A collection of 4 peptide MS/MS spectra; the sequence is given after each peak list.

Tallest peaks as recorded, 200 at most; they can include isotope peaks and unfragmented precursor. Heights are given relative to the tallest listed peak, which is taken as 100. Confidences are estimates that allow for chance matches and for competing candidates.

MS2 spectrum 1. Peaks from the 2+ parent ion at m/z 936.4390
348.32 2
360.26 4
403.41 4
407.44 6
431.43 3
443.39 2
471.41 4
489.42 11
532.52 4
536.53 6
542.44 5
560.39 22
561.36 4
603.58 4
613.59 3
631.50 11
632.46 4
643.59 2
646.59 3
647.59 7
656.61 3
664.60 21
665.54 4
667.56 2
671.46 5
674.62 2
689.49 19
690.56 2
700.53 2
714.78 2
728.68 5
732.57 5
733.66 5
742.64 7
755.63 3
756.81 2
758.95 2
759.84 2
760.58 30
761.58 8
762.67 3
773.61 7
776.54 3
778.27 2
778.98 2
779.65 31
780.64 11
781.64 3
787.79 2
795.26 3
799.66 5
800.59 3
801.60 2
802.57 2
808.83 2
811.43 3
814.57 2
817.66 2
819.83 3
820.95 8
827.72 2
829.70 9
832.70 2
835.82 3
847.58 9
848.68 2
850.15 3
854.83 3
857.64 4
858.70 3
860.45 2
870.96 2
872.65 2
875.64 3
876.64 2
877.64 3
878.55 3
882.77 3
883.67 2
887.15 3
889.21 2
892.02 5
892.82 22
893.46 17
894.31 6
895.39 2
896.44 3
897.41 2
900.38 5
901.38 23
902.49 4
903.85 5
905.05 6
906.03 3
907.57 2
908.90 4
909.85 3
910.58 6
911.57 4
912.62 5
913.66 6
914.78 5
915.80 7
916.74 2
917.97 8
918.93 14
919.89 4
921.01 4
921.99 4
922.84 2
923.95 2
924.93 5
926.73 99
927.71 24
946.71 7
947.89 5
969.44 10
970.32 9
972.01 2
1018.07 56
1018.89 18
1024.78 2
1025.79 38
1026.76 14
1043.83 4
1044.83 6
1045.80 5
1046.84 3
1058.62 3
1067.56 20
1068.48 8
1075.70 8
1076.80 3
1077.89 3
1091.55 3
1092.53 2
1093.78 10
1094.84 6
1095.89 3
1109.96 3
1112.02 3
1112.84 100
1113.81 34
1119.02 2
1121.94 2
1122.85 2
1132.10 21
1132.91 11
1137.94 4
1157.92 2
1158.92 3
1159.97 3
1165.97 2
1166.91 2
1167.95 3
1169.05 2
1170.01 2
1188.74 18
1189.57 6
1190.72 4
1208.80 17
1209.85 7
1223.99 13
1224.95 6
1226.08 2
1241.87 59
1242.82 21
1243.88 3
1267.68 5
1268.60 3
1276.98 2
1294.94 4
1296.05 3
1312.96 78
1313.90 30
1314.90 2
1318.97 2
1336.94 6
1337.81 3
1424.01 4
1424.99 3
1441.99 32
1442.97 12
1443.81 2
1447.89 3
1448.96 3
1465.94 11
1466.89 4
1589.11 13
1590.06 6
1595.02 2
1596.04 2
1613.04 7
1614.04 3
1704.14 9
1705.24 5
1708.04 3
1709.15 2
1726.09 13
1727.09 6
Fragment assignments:
403.41  a4
407.44  y3
431.43  b4
532.52  a5
536.53  y4
542.44  b5-H2O
560.39  b5
561.36  b5 iso1
613.59  b6-H2O
631.50  b6
632.46  b6 iso1
646.59  y5-H2O
647.59  y5-NH3
664.60  y5
665.54  y5 iso1
732.57  a7
742.64  b7-H2O
760.58  b7
779.65  y6
780.64  y6 iso1
847.58  b8
848.68  b8 iso1
901.38  y15++
926.73  y7
946.71  b9
947.89  b9 iso1
1025.79  y8
1026.76  y8 iso1
1075.70  b10-H2O
1076.80  b10-H2O iso1
1093.78  b10
1112.84  y9
1113.81  y9 iso1
1208.80  b11
1209.85  b11 iso1
1241.87  y10
1242.82  y10 iso1
1312.96  y11
1313.90  y11 iso1
1441.99  y12
1442.97  y12 iso1
1447.89  b13-H2O
1465.94  b13
1466.89  b13 iso1
1589.11  y13
1590.06  y13 iso1
1704.14  y14
1705.24  y14 iso1
1708.04  b15-H2O
1709.15  b15-H2O iso1
1726.09  b15
1727.09  b15 iso1
Interpretation: APDFEAESVFDQEFIK
Estimated confidence: secure
Alternative assignments: none in contention
Formula: C86H122N18O29
Theoretical neutral mass: 1870.8625 Da

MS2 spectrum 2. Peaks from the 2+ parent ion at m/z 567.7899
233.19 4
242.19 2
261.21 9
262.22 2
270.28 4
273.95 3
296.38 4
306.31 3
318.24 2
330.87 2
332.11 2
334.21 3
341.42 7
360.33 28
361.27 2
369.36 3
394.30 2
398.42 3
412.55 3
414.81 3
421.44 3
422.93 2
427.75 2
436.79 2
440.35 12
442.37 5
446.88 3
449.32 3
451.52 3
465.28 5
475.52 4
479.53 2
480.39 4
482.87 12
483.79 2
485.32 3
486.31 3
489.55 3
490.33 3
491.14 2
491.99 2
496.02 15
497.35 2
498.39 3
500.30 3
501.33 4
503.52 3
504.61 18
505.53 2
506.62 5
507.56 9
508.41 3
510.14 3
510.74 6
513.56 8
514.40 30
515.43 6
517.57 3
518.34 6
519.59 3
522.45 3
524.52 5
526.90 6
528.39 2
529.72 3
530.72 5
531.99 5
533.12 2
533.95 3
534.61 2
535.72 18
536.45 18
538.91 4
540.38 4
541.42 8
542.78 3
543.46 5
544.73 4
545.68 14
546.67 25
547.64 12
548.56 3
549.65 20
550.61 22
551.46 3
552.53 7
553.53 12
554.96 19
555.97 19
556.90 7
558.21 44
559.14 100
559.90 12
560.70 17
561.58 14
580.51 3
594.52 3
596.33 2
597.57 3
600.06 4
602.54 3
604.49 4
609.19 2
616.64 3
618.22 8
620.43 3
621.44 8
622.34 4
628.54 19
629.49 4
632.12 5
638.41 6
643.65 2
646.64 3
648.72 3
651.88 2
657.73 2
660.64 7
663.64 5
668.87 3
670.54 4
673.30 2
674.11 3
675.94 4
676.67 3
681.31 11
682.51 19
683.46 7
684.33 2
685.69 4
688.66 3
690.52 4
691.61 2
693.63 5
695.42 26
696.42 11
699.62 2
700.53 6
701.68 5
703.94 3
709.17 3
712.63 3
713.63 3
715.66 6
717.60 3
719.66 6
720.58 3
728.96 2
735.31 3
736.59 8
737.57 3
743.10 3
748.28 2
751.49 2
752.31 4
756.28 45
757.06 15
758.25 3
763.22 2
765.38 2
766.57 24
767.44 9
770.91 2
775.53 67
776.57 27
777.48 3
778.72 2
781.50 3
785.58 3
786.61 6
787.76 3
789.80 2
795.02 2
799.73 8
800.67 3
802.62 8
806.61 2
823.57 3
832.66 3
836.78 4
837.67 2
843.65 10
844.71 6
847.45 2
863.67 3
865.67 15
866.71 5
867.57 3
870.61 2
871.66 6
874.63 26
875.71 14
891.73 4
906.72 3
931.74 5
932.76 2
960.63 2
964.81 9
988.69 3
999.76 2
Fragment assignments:
261.21  b2
360.33  b3
361.27  b3 iso1
514.40  y4
515.43  y4 iso1
559.14  parent-H2O++
621.44  b5
628.54  y5
629.49  y5 iso1
775.53  y6
776.57  y6 iso1
874.63  y7
875.71  y7 iso1
960.63  b8
Interpretation: M(ox)LVFNPQNR
Estimated confidence: probable
Alternative assignments: none in contention
Formula: C49H79N15O14S
Theoretical neutral mass: 1133.5652 Da

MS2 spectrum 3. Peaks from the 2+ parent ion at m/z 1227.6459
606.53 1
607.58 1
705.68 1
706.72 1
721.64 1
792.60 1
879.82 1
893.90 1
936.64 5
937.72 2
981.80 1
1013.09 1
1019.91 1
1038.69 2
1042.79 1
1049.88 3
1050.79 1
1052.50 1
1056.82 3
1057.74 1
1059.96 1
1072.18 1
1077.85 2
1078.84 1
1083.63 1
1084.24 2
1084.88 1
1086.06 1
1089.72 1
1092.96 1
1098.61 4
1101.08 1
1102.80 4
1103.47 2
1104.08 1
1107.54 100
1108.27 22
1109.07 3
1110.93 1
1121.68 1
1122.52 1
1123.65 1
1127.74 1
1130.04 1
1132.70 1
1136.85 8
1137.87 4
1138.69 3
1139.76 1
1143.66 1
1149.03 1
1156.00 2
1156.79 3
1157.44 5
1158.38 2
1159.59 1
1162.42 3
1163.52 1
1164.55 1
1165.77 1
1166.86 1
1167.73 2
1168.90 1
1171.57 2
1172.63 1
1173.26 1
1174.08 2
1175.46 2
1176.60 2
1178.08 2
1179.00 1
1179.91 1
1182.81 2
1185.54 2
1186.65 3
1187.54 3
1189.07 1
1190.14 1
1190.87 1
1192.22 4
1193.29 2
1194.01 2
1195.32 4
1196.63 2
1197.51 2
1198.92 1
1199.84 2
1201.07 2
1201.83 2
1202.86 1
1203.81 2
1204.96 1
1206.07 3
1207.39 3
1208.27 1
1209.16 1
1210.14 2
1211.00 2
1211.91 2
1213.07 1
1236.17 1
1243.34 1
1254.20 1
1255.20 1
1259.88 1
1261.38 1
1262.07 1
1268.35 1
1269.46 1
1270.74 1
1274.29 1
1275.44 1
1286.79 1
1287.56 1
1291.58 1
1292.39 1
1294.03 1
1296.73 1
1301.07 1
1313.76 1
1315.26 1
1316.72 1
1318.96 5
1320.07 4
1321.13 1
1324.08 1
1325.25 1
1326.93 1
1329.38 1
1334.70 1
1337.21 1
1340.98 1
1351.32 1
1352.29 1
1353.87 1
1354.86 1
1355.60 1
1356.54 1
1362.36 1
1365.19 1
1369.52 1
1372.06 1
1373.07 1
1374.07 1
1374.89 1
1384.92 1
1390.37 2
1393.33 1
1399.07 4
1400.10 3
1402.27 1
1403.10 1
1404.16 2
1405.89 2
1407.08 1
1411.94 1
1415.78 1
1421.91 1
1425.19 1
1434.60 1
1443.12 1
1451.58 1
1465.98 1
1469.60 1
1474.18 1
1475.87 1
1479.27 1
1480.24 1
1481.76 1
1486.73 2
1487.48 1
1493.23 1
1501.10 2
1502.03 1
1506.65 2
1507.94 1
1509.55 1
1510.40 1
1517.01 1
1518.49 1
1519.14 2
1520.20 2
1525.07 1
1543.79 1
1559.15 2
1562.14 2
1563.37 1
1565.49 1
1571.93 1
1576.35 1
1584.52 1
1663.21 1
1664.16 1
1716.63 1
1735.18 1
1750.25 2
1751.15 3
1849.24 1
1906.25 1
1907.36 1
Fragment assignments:
936.64  y10
937.72  y10 iso1
1056.82  b11
1057.74  b11 iso1
1107.54  y22++
1136.85  y12
1137.87  y12 iso1
1156.79  y23++
1318.96  b13
1320.07  b13 iso1
1399.07  y14
1400.10  y14 iso1
1405.89  b14
1407.08  b14 iso1
1562.14  y15
Interpretation: AAVPPLGVSTYYVSIGSADTATVSK
Estimated confidence: secure
Alternative assignments: none in contention
Formula: C110H176N26O37
Theoretical neutral mass: 2453.2690 Da

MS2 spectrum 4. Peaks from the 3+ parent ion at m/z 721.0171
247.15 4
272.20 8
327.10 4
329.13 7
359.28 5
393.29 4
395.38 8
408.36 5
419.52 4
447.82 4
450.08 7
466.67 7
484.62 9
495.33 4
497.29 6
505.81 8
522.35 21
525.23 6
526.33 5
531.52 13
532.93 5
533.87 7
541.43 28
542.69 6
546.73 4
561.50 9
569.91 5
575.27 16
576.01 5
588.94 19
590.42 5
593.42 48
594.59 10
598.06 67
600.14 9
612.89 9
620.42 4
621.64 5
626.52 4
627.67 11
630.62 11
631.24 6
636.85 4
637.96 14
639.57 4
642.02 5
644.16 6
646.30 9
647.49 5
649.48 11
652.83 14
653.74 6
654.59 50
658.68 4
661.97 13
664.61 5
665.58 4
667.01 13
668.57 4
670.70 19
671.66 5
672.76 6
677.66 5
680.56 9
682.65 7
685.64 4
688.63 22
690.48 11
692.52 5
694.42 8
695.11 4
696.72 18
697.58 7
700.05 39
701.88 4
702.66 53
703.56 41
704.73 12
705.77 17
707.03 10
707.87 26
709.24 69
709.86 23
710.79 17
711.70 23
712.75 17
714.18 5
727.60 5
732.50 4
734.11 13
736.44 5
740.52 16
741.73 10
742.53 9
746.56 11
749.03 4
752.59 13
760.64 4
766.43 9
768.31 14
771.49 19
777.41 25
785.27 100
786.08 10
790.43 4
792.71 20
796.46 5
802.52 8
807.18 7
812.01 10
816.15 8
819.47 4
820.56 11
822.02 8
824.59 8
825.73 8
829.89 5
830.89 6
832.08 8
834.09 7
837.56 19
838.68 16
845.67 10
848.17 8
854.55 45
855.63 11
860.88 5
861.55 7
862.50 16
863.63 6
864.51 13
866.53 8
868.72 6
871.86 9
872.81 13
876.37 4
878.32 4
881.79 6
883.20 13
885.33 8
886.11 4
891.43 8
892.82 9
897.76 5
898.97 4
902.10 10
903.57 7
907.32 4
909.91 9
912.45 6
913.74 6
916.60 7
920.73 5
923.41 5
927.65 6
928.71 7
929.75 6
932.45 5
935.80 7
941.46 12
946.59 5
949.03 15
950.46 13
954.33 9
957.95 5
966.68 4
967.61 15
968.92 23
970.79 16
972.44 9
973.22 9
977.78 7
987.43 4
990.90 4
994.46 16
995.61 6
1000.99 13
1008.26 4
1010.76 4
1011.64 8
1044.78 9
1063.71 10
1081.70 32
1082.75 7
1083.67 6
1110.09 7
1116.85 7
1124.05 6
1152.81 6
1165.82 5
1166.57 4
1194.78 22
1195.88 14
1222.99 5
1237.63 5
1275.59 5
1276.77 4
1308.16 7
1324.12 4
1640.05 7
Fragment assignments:
393.29  y3
484.62  y8++
522.35  y4
588.94  b10-H2O++
593.42  y5
594.59  y5 iso1
598.06  b10++
654.59  b11++
702.66  b12-H2O++
705.77  y12++
711.70  b12++
740.52  y6
752.59  b6
785.27  b13++
820.56  b14++
854.55  y7
855.63  y7 iso1
864.51  b7-NH3
967.61  y8
1063.71  y9-NH3 or b9-H2O
1081.70  b9
1082.75  b9 iso1
1194.78  b10
1195.88  b10 iso1
Interpretation: M(ox)TYLQVEEAILNFAEAM(ox)R
Estimated confidence: probable
Alternative assignments: none in contention
Formula: C94H149N23O31S2
Theoretical neutral mass: 2160.0231 Da

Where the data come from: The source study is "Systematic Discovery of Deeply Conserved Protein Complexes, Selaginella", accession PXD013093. Sampled organism(s): Selaginella moellendorffii. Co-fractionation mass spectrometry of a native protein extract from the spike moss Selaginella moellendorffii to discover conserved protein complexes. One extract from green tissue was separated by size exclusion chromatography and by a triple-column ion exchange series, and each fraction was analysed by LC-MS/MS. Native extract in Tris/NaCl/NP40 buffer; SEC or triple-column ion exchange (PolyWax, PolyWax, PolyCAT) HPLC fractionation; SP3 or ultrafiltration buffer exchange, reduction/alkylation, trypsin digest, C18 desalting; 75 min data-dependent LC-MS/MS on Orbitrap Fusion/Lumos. The enzyme used for digestion was trypsin. Recorded on Orbitrap Fusion Lumos. MS2 resolution: low (0.5 m/z tolerance).